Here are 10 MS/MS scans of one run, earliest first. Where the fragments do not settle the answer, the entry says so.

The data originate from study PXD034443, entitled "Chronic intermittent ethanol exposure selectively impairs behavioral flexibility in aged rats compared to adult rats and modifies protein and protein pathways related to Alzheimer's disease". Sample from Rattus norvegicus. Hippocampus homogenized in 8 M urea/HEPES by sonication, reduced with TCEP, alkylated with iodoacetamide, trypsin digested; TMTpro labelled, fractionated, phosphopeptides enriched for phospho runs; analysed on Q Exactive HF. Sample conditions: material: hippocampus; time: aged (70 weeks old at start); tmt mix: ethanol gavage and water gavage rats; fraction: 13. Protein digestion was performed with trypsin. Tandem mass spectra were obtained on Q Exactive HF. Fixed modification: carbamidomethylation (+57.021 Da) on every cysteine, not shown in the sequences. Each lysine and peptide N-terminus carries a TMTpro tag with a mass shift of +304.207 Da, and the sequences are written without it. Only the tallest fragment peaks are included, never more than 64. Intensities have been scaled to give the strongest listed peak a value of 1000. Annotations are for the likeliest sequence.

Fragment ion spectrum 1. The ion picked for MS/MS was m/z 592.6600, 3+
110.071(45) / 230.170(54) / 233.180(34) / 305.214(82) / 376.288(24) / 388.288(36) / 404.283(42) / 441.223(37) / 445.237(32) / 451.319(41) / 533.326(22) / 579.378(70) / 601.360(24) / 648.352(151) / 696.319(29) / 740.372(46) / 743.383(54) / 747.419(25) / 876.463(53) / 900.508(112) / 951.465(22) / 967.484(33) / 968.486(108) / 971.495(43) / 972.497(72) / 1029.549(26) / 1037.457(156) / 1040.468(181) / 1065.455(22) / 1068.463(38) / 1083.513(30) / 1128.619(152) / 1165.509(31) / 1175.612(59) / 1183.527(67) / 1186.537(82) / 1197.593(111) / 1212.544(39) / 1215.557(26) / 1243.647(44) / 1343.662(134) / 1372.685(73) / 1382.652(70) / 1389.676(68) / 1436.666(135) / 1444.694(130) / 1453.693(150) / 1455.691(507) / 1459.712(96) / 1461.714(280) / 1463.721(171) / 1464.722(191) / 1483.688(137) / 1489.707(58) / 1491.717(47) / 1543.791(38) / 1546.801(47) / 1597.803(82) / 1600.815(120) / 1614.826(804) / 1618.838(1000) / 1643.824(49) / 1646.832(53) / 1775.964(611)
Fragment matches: 305.214 intact tag, 376.288 a1, 404.283 b1, 451.319 y1, 533.326 b2, 579.378 y2, 648.352 b3, 747.419 b4, 876.463 b5, 900.508 y5, 1029.549 y6, 1128.619 y7, 1197.593 b8, 1243.647 y8, 1372.685 y9, 1775.964 precursor
Sequence: VEDVEALDQK with a sodium ion in place of a proton (+21.982 Da); the site is not settled
Confidence: 40%
Competing matches: nothing close

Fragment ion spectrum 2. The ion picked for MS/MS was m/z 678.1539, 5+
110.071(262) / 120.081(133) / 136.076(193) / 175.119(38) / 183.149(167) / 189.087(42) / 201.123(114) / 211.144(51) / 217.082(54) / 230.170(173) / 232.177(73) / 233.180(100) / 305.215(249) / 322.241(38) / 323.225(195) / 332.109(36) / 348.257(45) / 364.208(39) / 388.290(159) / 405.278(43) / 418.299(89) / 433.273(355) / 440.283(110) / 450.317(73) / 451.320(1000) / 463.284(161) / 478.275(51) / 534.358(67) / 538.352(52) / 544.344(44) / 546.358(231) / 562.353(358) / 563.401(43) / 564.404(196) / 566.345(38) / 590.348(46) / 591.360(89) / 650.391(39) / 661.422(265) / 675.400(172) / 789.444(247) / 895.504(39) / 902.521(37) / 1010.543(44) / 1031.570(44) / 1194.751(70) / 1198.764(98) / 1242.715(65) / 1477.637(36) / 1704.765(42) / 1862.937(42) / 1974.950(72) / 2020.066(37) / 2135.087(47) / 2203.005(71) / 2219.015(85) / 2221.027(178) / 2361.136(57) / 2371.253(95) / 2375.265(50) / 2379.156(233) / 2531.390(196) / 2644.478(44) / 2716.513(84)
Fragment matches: 136.076 imm. Y, 189.087 int(SE-CO), 201.123 int(IS), 217.082 int(SE), 305.215 intact tag, 332.109 int(SED), 405.278 a1, 433.273 b1, 451.320 y1, 546.358 b2, 564.404 y2, 661.422 y3-H2O, 675.400 b3, 789.444 b4, 895.504 y5, 902.521 b5, 1010.543 b11^2+, 1031.570 b6, 2020.066 b11, 2135.087 b12, 2361.136 b14-H2O, 2379.156 b14
Sequence: QLENLEQQKYDDEDISEDIK with a sodium ion in place of a proton (+21.982 Da) (unlocalised)
Confidence: 90%
Competing matches: nothing close

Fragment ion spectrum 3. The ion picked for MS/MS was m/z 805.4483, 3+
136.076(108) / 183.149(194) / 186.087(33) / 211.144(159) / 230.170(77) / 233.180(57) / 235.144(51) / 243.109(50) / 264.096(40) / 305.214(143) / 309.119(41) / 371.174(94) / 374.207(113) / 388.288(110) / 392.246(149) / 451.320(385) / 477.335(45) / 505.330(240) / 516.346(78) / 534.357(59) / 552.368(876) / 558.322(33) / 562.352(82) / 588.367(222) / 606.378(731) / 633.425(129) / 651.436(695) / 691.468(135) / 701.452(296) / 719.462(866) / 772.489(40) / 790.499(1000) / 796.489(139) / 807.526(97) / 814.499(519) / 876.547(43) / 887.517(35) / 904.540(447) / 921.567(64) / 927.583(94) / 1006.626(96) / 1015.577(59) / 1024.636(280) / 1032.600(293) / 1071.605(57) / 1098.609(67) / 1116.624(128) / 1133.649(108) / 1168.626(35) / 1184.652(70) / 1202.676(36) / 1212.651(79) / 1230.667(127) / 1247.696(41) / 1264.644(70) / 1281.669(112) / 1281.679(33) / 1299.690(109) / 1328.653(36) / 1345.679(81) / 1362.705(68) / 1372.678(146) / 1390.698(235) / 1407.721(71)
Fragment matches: 136.076 imm. Y, 183.149 int(PL-CO), 186.087 int(AN), 211.144 int(PL), 243.109 int(NQ), 305.214 intact tag, 371.174 int(CPL), 374.207 int(PLY), 392.246 b1, 451.320 y1, 477.335 a2, 505.330 b2, 534.357 y2-H2O, 552.368 y2, 588.367 b3-H2O, 606.378 b3, 633.425 y3-H2O, 651.436 y3, 691.468 a4, 701.452 b4-H2O, 719.462 b4, 772.489 b5-H2O, 790.499 b5, 796.489 y4-H2O, 814.499 y4, 876.547 a6, 887.517 b6-NH3, 904.540 b6, 927.583 y5, 1006.626 y6-H2O, 1015.577 b7-NH3, 1024.636 y6, 1032.600 b7, 1116.624 b8-NH3, 1133.649 b8, 1202.676 a9, 1212.651 b9-H2O, 1230.667 b9, 1281.679 y8, 1362.705 a10, 1372.678 b10-H2O, 1390.698 b10
Sequence: SITIANQTN(-17.03)CPLYVTK
Confidence: 60%
Competing matches: SITIANQ(-17.03)TNCPLYVTK, probability 10%
The doubt is over which residue is modified.

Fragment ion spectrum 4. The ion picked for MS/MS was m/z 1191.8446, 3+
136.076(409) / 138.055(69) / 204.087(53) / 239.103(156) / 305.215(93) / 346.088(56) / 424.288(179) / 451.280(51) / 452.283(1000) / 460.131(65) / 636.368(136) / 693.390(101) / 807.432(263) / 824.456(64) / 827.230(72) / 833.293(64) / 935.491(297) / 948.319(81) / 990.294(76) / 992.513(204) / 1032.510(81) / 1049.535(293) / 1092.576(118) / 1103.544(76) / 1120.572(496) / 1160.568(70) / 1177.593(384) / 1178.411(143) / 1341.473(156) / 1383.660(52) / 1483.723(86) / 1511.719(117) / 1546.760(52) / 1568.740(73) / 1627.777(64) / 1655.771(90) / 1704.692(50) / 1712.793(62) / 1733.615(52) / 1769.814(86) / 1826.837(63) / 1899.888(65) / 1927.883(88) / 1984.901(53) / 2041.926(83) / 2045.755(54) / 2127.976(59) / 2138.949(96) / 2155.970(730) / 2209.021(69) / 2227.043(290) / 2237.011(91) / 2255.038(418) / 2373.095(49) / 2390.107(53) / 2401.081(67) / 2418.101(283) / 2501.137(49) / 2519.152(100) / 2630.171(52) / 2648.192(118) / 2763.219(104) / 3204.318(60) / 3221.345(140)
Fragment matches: none
Sequence: none found

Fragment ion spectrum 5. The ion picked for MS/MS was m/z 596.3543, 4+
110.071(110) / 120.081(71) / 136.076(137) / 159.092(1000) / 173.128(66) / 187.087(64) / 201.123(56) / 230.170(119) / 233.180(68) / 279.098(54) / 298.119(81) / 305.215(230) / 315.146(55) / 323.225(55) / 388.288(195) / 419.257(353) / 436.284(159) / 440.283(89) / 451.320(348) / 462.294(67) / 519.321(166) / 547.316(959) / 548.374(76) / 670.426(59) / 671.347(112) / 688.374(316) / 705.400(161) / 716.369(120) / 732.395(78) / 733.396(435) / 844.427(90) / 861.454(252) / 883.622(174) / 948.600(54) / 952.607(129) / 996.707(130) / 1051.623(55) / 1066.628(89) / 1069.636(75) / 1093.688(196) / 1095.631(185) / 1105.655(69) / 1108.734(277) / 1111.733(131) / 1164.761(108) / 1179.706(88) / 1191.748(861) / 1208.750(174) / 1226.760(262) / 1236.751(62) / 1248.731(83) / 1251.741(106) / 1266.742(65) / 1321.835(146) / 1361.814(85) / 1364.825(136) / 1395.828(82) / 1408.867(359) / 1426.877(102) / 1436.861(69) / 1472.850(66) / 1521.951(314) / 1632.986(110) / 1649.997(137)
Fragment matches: 159.092 imm. W, 305.215 intact tag, 315.146 int(QW), 419.257 b1, 451.320 y1, 519.321 a2, 547.316 b2, 670.426 y6^2+, 705.400 a3, 716.369 b3-NH3, 733.396 b3, 844.427 b4-NH3, 861.454 b4, 883.622 y2, 996.707 y3, 1111.733 y4, 1208.750 y5-H2O, 1226.760 y5, 1321.835 y6-H2O, 1408.867 y7, 1521.951 y8, 1632.986 y9-NH3, 1649.997 y9
Sequence: NQWQLS(-18.01)LDDLKK
Confidence: 75%
Competing matches: NQWQLSLD(-18.01)DLKK, probability 10%
The doubt is over which residue is modified.

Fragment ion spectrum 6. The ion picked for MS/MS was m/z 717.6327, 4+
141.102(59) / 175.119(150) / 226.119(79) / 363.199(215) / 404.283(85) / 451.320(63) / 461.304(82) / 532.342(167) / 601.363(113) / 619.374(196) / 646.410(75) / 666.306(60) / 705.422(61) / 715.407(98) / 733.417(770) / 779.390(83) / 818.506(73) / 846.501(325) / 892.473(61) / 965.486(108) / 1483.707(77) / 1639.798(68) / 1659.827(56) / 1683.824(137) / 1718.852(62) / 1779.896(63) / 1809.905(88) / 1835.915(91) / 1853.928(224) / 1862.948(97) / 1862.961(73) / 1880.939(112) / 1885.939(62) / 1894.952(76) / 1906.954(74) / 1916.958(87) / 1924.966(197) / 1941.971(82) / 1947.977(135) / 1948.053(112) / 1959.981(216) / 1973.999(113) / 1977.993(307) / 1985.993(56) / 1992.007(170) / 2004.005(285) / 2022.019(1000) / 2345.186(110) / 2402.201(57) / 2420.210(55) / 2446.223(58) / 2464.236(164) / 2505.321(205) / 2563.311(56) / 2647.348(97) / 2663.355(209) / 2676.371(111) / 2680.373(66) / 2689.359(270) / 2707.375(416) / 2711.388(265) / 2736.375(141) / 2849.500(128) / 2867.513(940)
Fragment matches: none
Sequence: unknown

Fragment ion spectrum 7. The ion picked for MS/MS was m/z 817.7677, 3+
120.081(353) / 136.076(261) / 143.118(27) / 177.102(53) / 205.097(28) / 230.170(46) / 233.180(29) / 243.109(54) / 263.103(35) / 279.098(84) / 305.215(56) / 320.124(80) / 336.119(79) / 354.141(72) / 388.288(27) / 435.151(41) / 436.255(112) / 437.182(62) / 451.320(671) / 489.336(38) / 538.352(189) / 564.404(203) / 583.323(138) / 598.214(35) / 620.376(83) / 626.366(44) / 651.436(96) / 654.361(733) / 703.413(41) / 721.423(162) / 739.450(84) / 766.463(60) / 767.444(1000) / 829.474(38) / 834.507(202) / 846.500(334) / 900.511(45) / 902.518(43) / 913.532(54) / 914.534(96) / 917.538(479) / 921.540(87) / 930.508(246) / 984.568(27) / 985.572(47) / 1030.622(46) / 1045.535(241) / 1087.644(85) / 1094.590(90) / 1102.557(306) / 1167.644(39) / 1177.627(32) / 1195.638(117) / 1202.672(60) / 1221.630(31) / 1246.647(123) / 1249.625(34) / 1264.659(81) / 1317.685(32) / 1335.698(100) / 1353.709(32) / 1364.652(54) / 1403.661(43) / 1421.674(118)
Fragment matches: 120.081 imm. F, 136.076 imm. Y, 177.102 int(GF-CO), 205.097 int(GF), 263.103 int(FD), 279.098 int(YD), 305.215 intact tag, 320.124 int(DGF), 336.119 int(YDG), 354.141 int(AN(-17.03)GQ), 435.151 int(DGFD), 436.255 b1, 451.320 y1, 564.404 y2, 583.323 b2, 626.366 a3, 654.361 b3, 739.450 a4, 767.444 b4, 829.474 y5-NH3, 846.500 y5, 900.511 y6-NH3, 902.518 a5, 917.538 y6, 930.508 b5, 1030.622 y7, 1045.535 b6, 1087.644 y8, 1102.557 b7, 1202.672 y9, 1221.630 a8, 1249.625 b8, 1364.652 b9, 1403.661 b10-H2O, 1421.674 b10
Sequence: MFAIYDGFDGLAN(-17.03)GQIK
Confidence: 40%
Competing matches: MFAIYDGFDGLANGQ(-17.03)IK, probability 30%
The doubt is over which residue is modified.

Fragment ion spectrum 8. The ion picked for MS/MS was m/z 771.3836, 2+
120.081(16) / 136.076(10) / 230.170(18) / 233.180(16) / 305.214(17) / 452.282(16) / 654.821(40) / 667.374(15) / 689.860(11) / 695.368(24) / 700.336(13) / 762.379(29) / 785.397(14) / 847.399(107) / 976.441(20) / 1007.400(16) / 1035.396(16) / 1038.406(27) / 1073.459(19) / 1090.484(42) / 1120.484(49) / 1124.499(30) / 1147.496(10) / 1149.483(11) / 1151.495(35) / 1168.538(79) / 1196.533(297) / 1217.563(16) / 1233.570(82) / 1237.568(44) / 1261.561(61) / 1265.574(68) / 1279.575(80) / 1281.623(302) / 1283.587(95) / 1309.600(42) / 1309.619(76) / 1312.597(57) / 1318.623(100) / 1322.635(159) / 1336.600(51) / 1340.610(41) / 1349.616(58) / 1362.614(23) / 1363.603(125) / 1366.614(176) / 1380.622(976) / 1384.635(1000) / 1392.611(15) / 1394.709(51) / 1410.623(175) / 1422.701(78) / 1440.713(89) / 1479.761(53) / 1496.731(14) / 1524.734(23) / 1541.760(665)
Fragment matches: none
Sequence: no confident match

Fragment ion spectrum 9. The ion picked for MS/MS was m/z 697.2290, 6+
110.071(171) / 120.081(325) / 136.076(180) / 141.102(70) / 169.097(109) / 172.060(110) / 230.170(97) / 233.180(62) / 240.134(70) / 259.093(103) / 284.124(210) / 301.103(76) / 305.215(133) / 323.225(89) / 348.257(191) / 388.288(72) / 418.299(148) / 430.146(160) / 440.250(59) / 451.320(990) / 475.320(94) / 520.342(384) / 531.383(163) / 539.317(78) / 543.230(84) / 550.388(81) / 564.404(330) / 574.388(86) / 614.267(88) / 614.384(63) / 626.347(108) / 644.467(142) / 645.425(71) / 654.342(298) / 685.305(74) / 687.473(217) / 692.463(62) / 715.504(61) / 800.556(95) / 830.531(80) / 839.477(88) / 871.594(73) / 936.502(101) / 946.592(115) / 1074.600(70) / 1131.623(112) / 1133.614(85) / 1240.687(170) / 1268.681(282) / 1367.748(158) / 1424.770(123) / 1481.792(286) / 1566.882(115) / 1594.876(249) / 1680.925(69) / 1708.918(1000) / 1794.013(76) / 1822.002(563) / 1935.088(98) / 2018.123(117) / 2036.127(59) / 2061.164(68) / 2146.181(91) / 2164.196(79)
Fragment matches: 110.071 imm. H, 141.102 int(PA-CO), 169.097 int(PA), 240.134 int(PAA), 284.124 int(PAD), 305.215 intact tag, 418.299 b1, 440.250 int(PAASL), 451.320 y1, 531.383 b2, 539.317 int(PAASLV), 564.404 y2, 644.467 b3, 715.504 b4, 830.531 b5, 946.592 y6, 1074.600 b7, 1131.623 b8, 1240.687 a9, 1268.681 b9, 1367.748 b10, 1424.770 b11, 1481.792 b12, 1566.882 a13, 1594.876 b13, 1680.925 a14, 1708.918 b14, 1794.013 a15, 1822.002 b15, 1935.088 b16, 2018.123 b17-H2O, 2036.127 b17, 2146.181 b19-H2O, 2164.196 b19
Sequence: LLLADEN(+0.98)GHVGGINLLTAGAMAGVPAASLVTPADVIK
Confidence: 98%
Competing matches: nothing close
PTMs: deamidation on N7 | Share of listed intensity explained: 64% | Order not fixed by the main ion series: E6-N7, A18-G19, A20-T31, P32-V35

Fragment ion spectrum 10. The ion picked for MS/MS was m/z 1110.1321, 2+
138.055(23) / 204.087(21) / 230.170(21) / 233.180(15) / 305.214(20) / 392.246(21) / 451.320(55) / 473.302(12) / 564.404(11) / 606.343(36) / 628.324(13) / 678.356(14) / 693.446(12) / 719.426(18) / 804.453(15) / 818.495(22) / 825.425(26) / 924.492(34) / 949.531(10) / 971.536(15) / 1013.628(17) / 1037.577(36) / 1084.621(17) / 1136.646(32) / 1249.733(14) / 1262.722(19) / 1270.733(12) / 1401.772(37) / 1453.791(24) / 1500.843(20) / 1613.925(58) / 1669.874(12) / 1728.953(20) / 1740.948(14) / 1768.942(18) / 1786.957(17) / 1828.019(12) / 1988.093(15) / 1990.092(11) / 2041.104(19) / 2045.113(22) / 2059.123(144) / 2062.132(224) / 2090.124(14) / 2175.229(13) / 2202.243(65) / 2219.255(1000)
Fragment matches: 305.214 intact tag, 392.246 b1, 451.320 y1, 473.302 b2-H2O, 606.343 b3, 719.426 b4, 818.495 b5, 949.531 b6, 1270.733 y8, 1401.772 y9, 1500.843 y10, 1613.925 y11, 1669.874 b12, 1728.953 y12, 1740.948 a13, 1768.942 b13, 1828.019 y13, 2219.255 precursor
Sequence: SVDLVMQELINTVK, carrying a sodium ion in place of a proton (+21.982 Da) at an undetermined site
Confidence: 90%
Competing matches: nothing close